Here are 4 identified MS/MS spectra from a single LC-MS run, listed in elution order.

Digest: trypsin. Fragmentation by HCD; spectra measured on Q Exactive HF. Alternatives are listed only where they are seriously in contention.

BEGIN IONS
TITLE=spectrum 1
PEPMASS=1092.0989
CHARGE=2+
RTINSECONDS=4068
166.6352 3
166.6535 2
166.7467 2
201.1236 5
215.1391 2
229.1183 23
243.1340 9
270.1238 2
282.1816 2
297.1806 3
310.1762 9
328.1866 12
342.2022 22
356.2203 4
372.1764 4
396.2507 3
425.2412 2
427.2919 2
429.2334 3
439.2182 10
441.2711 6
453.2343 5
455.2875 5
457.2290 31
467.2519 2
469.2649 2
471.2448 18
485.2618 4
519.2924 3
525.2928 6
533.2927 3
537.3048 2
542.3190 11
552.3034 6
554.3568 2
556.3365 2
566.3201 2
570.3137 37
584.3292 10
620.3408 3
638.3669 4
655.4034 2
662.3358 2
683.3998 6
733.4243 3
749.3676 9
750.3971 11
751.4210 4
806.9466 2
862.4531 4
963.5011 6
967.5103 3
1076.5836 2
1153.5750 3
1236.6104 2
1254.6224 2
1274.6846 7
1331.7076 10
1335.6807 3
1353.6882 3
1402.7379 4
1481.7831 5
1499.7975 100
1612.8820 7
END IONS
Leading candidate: EVVELIPAGPTLTISEGETVK via the M+1 peak
Conf.: firm, 99%
Other candidates: nothing close
Matched intensity: 78%
Bonds covered: 14 of 20
Residues whose order the peaks leave open: E1-V2, P10-T11, G17-K21
Marked peaks:
1499.7975,y15
570.3137,b5
457.2290,b4
229.1183,b2
342.2022,int VEL
328.1866,b3
542.3190,a5
750.3971,y15^2
439.2182,b4-18
1331.7076,y13
243.1340,int EL
310.1762,b3-18
749.3676,y7
1274.6846,y12
1612.8820,y16
683.3998,b6
441.2711,int VVEL
963.5011,y9
552.3034,b5-18
1481.7831,y15-18
201.1236,a2
455.2875,int VELI
356.2203,int ELI
862.4531,y8
1402.7379,y14
533.2927,y5
429.2334,a4
537.3048,int PAGPTL
282.1816,int IPA
655.4034,a6
1076.5836,y10
662.3358,y6
215.1391,int TL
806.9466,y16^2

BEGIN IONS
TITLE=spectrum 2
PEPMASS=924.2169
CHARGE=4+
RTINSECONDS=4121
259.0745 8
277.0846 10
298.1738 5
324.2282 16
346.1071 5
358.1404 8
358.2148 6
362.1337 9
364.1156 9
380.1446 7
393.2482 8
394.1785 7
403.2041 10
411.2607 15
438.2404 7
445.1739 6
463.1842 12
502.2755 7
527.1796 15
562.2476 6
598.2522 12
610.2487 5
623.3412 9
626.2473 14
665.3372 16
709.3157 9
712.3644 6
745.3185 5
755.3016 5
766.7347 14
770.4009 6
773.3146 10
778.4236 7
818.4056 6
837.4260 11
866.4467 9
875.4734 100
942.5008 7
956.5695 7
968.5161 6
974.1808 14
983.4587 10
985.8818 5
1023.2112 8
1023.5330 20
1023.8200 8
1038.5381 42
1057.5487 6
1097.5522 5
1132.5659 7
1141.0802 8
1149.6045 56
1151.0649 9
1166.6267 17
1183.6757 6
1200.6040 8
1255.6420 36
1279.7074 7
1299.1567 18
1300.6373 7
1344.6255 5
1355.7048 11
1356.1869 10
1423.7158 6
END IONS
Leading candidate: YSEM(ox)VFPLLSPDPSTNKETNFLKYPIYVGGNR via the M+1 peak
Conf.: firm, 99%
Other candidates: nothing close
Matched intensity: 80%
Bonds covered: 17 of 31
Residues whose order the peaks leave open: Y1-E3, P7-L8, P11-D12, P13-S14, T15-F21, G29-R32
Marked peaks:
875.4734,y8
1149.6045,y20^2
1038.5381,y9
1255.6420,y22^2
1299.1567,y23^2
1166.6267,y10
324.2282,int PLL
665.3372,y6
411.2607,int PLLS
527.1796,b4
626.2473,b5
766.7347,y20^3
974.1808,y26^3
598.2522,a5
463.1842,b4-64
837.4260,y22^3
1355.7048,y24^2
403.2041,y4
773.3146,b6
983.4587,b8
277.0846,int EM(ox)
364.1156,int SEM(ox)
623.3412,int PLLSPD
709.3157,b6-64
866.4467,y23^3
362.1337,b3-18
259.0745,int EM(ox)-18
1023.2112,y27^3
1141.0802,y20-17^2
438.2404,y8^2
380.1446,b3
394.1785,int M(ox)VF
1279.7074,y11
778.4236,y7
502.2755,y5
562.2476,b5-64
1057.5487,y18^2
358.2148,int FPL
1097.5522,b28^3
298.1738,int LSP
755.3016,b6-18
745.3185,a6
346.1071,int SEM(ox)-18

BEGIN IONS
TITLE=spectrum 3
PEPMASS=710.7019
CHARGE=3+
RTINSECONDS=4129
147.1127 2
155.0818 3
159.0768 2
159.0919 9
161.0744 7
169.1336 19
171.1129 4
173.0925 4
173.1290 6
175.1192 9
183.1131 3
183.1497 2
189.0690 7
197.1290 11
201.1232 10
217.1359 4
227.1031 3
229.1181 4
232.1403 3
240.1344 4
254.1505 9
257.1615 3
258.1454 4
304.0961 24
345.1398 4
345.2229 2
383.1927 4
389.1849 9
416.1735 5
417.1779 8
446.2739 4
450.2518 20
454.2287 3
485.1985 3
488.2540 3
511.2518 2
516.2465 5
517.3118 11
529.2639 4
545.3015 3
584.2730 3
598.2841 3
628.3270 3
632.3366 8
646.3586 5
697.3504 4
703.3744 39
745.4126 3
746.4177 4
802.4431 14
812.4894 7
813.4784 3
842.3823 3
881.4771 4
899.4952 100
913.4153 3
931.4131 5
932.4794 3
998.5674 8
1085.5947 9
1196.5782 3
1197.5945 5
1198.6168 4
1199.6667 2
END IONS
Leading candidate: GMDIVDTGAALSVPVGEATLGR via the M+1 peak
Conf.: firm, 99%
Other candidates: nothing close
Matched intensity: 79%
Bonds covered: 16 of 21
Residues whose order the peaks leave open: G1-M2, D6-A10
Marked peaks:
899.4952,y9
703.3744,y7
304.0961,b3
450.2518,y9^2
169.1336,int VP-28
802.4431,y8
517.3118,y5
197.1290,int VP
201.1232,int LS
254.1505,int PVG
175.1192,y1
389.1849,a4
1085.5947,y11
417.1779,b4
998.5674,y10
161.0744,a2
189.0690,b2
173.1290,int LS-28
646.3586,y6
516.2465,b5
931.4131,b10
446.2739,y4
171.1129,int LG
229.1181,int DI
173.0925,int AT
881.4771,y9-18
383.1927,int PVGE
345.1398,int DTGA
842.3823,b9-18
913.4153,b10-18
183.1131,int LS-18
155.0818,int AT-18
232.1403,y2
454.2287,int PVGEA
488.2540,a5
345.2229,y3
159.0768,int TG

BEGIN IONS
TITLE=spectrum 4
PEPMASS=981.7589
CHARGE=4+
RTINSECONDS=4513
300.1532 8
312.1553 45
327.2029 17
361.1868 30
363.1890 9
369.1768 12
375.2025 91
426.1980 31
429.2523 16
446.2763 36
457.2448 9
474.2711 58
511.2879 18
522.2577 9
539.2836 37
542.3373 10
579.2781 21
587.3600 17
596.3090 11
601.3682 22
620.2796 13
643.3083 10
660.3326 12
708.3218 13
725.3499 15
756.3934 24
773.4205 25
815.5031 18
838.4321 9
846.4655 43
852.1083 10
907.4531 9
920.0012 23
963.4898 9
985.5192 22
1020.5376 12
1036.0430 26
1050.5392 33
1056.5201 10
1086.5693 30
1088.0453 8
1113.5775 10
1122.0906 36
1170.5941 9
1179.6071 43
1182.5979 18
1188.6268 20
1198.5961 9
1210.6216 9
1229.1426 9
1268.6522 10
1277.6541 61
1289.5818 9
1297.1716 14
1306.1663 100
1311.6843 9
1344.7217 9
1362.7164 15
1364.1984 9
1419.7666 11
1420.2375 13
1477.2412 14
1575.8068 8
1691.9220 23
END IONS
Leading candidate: IFNVLGEPVDNLGPVDATTMFPIHRPAPAFTQLDTK via the M+2 peak
Conf.: good, 90%
Other candidates: IFNVLGEPVDN(deam)LGPVDATTMFPIHRPAPAFTQLDTK via the M+1 peak (speculative, 10%)
Matched intensity: 76%
Bonds covered: 20 of 35
Residues whose order the peaks leave open: I1-N3, G6-E7, P8-V9, D10-N11, P22-H24, P26-A27, P28-L33, D34-K36
Marked peaks under the best match:
1306.1663,y24^2
375.2025,b3
1277.6541,y23^2
474.2711,b4
312.1553,int PVD
1179.6071,y21^2
846.4655,y15^2
539.2836,int PVDNL
446.2763,a4
1122.0906,y20^2
1050.5392,y29^3
426.1980,int PVDN
1086.5693,y19^2
361.1868,int FNV
1036.0430,y18^2
773.4205,b7
756.3934,b7-17
920.0012,y16^2
1691.9220,y15
985.5192,y17^2
1188.6268,y11
327.2029,int NVL
587.3600,b5
1362.7164,y25^2
1477.2412,y27^2
1297.1716,y24-18^2
369.1768,int GPVD
1020.5376,y9
1268.6522,y23-18^2
852.1083,y23^3
1113.5775,y20-17^2
1198.5961,b11
457.2448,b4-17
363.1890,y3
1229.1426,y22^2
1311.6843,b12
1344.7217,y12
300.1532,int LGE